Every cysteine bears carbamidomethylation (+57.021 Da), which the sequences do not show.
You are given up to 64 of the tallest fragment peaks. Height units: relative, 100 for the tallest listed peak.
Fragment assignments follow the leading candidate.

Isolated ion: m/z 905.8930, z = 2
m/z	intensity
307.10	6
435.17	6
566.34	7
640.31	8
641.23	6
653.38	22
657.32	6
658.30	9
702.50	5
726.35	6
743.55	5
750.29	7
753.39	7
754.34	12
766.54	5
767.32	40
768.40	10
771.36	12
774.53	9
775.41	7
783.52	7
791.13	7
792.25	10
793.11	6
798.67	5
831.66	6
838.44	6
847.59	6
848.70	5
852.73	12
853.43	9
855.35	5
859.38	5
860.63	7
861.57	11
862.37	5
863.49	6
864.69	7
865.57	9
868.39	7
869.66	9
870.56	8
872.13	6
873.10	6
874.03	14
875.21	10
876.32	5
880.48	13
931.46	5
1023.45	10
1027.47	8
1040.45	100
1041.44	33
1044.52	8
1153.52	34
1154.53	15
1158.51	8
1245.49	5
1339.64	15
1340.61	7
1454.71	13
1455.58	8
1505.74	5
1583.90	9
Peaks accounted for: 307.10 -> y2+ +CK; 435.17 -> y3+ +Q; 566.34 -> y4+ +M; 653.38 -> y5+ +S; 767.32 -> y6+ +N; 880.48 -> y7+ +L; 1040.45 -> y8+ +C; 1153.52 -> y9+ +I; 1339.64 -> y11+ +GE; 1454.71 -> y12+ +D; 792.25 -> y13++ +E; 658.30 -> b6+; 771.36 -> b7+ +I; 931.46 -> b8+ +C; 1044.52 -> b9+ +L; 1158.51 -> b10+ +N; 1245.49 -> b11+ +S; 750.29 -> y6-NH3+; 863.49 -> y7-NH3+; 1023.45 -> y8-NH3+; 640.31 -> b6-H2O+; 753.39 -> b7-H2O+; 754.34 -> b7-NH3+; 1027.47 -> b9-NH3+; 768.40 -> y6+ isotope; 1041.44 -> y8+ isotope; 1154.53 -> y9+ isotope; 1340.61 -> y11+ isotope; 1455.58 -> y12+ isotope
Proposed peptide: NLEDGEICLNSMQCK (confidence 99%)
Matched intensity: 64%; Precursor neutral mass: 1809.771 Da; Residues the ladder does not order: N1-L2, G5-E6, C14-K15

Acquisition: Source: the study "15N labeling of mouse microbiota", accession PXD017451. Experimental condition: organism: Mus musculus gut microbiota; material: stool; treatment: 15N-labelled diet; mixture: labelled sample plus unlabelled day 0 reference. Proteolysis was carried out with trypsin. Instrument and fragmentation method: LTQ Orbitrap Elite, CID. Fragment masses are of low resolution, good to about 0.5 m/z.